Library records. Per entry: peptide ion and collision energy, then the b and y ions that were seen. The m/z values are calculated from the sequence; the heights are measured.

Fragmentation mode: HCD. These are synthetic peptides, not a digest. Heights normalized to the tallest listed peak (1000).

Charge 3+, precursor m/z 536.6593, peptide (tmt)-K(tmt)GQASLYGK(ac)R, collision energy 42
175.119: 1000 = y1 / 294.218: 70 = b1²⁺ / 322.728: 80 = b2²⁺ / 386.758: 300 = b3²⁺ / 402.246: 120 = y3 / 422.276: 190 = b4²⁺ /
465.792: 610 = b5²⁺ / 522.334: 420 = b6²⁺ / 565.309: 200 = y4 / 587.428: 40 = b1 / 603.866: 90 = b7²⁺ / 632.377: 130 = b8²⁺ /
678.393: 90 = y5 / 765.425: 140 = y6 / 836.462: 130 = y7 / 1021.543: 170 = y9

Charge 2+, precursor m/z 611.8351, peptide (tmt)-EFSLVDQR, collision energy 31
175.119: 66 = y1 / 303.178: 1000 = y2 / 359.213: 92 = b1 / 506.281: 39 = b2 / 593.313: 79 = b3 / 706.397: 118 = b4 /
717.389: 13 = y6 / 805.466: 92 = b5 / 864.457: 53 = y7 / 920.493: 658 = b6 / 1048.551: 26 = b7

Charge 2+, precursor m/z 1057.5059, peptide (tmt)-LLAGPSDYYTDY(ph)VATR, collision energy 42
175.119: 310 = y1 / 276.167: 120 = y2 / 343.254: 1000 = b1 / 347.204: 100 = y3 / 446.272: 60 = y4 / 456.338: 570 = b2 /
527.375: 310 = b3 / 584.397: 180 = b4 / 689.302: 280 = y5 / 804.329: 50 = y6 / 883.509: 230 = b7 / 905.376: 60 = y7 /
1046.572: 50 = b8 / 1068.440: 40 = y8 / 1209.635: 30 = b9 / 1231.503: 110 = y9 / 1425.710: 30 = b11 / 1658.673: 20 = y14

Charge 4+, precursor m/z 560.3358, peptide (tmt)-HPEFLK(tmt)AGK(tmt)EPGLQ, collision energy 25
147.076: 430 = y1 / 184.118: 10 = b1²⁺ / 260.160: 60 = y2 / 297.166: 120 = b3²⁺ / 367.229: 300 = b1 / 370.700: 90 = b4²⁺ /
404.250: 190 = b6³⁺ / 414.235: 360 = y4 / 427.242: 30 = b5²⁺ / 427.929: 110 = b7³⁺ / 446.936: 30 = b8³⁺ / 514.801: 50 = y8²⁺ /
543.277: 20 = y5 / 549.340: 40 = y11³⁺ / 566.022: 170 = b9³⁺ / 593.324: 20 = b3 / 605.871: 70 = b6²⁺ / 609.036: 990 = b10³⁺ /
624.705: 310 = y13³⁺ / 641.390: 50 = b7²⁺ / 660.394: 280 = b12³⁺ / 693.429: 90 = y9²⁺ / 698.089: 1000 = b13³⁺ / 740.393: 10 = b4 /
749.971: 50 = y10²⁺ / 823.506: 80 = y11²⁺ / 957.557: 30 = y7 / 1028.594: 30 = y8

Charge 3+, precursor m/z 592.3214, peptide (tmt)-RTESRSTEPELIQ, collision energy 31
147.076: 440 = y1 / 260.160: 140 = y2 / 580.301: 20 = y10²⁺ / 588.812: 110 = b8²⁺ / 616.362: 20 = b3 / 701.860: 630 = b10²⁺ /
758.402: 1000 = b11²⁺ / 814.944: 590 = b12²⁺

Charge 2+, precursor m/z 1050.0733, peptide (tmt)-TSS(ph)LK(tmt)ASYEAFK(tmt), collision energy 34
331.218: 260 = b1 / 376.276: 1000 = y1 / 418.250: 210 = b2 / 523.344: 400 = y2 / 594.381: 570 = y3 / 701.411: 130 = y8²⁺ /
723.424: 210 = y4 / 753.386: 80 = b9²⁺ / 757.953: 260 = y9²⁺ / 886.487: 200 = y5 / 973.519: 350 = y6 / 1044.556: 400 = y7 /
1401.814: 90 = y8 / 1514.898: 90 = y9

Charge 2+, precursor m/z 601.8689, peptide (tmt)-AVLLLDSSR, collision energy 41
175.119: 410 = y1 / 262.151: 80 = y2 / 301.207: 490 = b1 / 349.183: 1000 = y3 / 400.276: 540 = b2 / 464.210: 70 = y4 /
513.360: 740 = b3 / 577.294: 70 = y5 / 626.444: 570 = b4 / 690.378: 100 = y6 / 739.528: 90 = b5 / 803.462: 130 = y7 /
854.555: 240 = b6 / 902.531: 120 = y8 / 941.587: 20 = b7

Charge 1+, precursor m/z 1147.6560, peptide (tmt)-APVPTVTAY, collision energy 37
182.081: 20 = y1 / 253.118: 30 = y2 / 301.207: 1000 = b1 / 354.166: 20 = y3 / 398.260: 650 = b2 / 453.234: 10 = y4 /
497.328: 870 = b3 / 594.381: 20 = b4 / 651.335: 50 = y6 / 695.429: 250 = b5 / 794.497: 100 = b6 / 847.456: 10 = y8 /
895.545: 60 = b7 / 966.582: 20 = b8

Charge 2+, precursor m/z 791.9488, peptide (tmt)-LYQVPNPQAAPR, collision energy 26
175.119: 90 = y1 / 272.172: 80 = y2 / 343.209: 50 = y3 / 343.254: 480 = b1 / 414.246: 40 = y4 / 506.318: 260 = b2 /
634.376: 470 = b3 / 639.357: 140 = y6 / 733.445: 780 = b4 / 753.400: 30 = y7 / 850.453: 1000 = y8 / 944.540: 160 = b6 /
949.521: 210 = y9 / 1077.580: 240 = y10 / 1169.652: 30 = b8 / 1240.643: 560 = y11 / 1311.726: 130 = b10 / 1408.779: 40 = b11

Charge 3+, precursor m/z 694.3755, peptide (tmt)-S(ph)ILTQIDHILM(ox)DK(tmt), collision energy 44
376.276: 1000 = y1 / 397.169: 240 = b1 / 491.303: 310 = y2 / 501.286: 20 = y6²⁺ / 510.253: 50 = b2 / 609.310: 70 = b8²⁺ /
623.337: 250 = b3 / 638.338: 70 = y3 / 751.422: 70 = y4 / 852.443: 50 = b5 / 864.506: 20 = y5 / 1080.554: 120 = b7

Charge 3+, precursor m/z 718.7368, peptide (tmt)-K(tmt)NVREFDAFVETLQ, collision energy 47
147.076: 540 = y1 / 260.160: 80 = y2 / 294.218: 20 = b1²⁺ / 351.239: 20 = b2²⁺ / 400.773: 20 = b3²⁺ / 478.824: 50 = b4²⁺ /
543.345: 30 = b5²⁺ / 587.428: 40 = b1 / 616.879: 50 = b6²⁺ / 674.393: 1000 = b7²⁺ / 709.911: 220 = b8²⁺ / 783.446: 120 = b9²⁺ /
800.539: 20 = b3 / 832.980: 30 = b10²⁺ / 897.501: 10 = b11²⁺ / 1347.779: 40 = b7 / 1418.816: 10 = b8